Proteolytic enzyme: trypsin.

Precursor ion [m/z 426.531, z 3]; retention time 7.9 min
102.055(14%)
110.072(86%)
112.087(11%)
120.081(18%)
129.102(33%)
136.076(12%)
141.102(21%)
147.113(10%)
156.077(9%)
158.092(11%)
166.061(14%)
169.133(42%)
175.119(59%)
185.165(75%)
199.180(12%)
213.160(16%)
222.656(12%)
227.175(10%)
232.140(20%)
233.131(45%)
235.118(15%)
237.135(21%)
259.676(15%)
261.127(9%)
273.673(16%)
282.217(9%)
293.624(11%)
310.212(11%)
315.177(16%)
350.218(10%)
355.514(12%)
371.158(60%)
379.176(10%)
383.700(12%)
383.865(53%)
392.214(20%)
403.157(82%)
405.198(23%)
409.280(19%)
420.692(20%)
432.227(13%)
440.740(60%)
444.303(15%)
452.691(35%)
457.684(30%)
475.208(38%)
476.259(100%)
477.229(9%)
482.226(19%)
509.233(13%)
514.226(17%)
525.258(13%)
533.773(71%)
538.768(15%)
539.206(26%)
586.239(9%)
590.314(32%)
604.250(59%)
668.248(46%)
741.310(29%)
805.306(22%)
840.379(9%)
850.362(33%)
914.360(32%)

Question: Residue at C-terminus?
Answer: R (arginine).

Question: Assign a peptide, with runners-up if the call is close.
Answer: {"M[+15.9949]LIVHEC[+57.0215]M[+15.9949]GR": 0.99}

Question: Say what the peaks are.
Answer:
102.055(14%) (Imm-E)
110.072(86%) (Imm-H)
112.087(11%) (Imm-R-NH3)
120.081(18%) (?)
129.102(33%) (?)
136.076(12%) (?)
141.102(21%) (?)
147.113(10%) (?)
156.077(9%) (?)
158.092(11%) (y1-NH3)
166.061(14%) (?)
169.133(42%) (?)
175.119(59%) (y1)
185.165(75%) (?)
199.180(12%) (?)
213.160(16%) (?)
222.656(12%) (?)
227.175(10%) (?)
232.140(20%) (y2)
233.131(45%) (a2)
235.118(15%) (?)
237.135(21%) (?)
259.676(15%) (?)
261.127(9%) (b2)
273.673(16%) (?)
282.217(9%) (?)
293.624(11%) (?)
310.212(11%) (b3-CH4SO)
315.177(16%) (y3-CH4SO)
350.218(10%) (int. IVH)
355.514(12%) (?)
371.158(60%) (y6-CH4SO²⁺)
379.176(10%) (y3)
383.700(12%) (?)
383.865(53%) (?)
392.214(20%) (?)
403.157(82%) (y6²⁺)
405.198(23%) (p-CH4SO³⁺)
409.280(19%) (b4-CH4SO)
420.692(20%) (y7-CH4SO²⁺)
432.227(13%) (?)
440.740(60%) (?)
444.303(15%) (?)
452.691(35%) (y7²⁺)
457.684(30%) (?)
475.208(38%) (y4-CH4SO)
476.259(100%) (?)
477.229(9%) (?)
482.226(19%) (?)
509.233(13%) (y8²⁺)
514.226(17%) (?)
525.258(13%) (?)
533.773(71%) (?)
538.768(15%) (?)
539.206(26%) (y4)
586.239(9%) (?)
590.314(32%) (?)
604.250(59%) (y5-CH4SO)
668.248(46%) (y5)
741.310(29%) (y6-CH4SO)
805.306(22%) (y6)
840.379(9%) (y7-CH4SO)
850.362(33%) (?)
914.360(32%) (?)

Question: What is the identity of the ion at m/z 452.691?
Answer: m/z 452.691 corresponds to y7²⁺, i.e. the last 7 residues (VHECMGR), charge 2+.

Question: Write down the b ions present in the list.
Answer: b2.

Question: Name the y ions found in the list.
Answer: y1, y2, y3, y4, y5, y6, y7 and y8.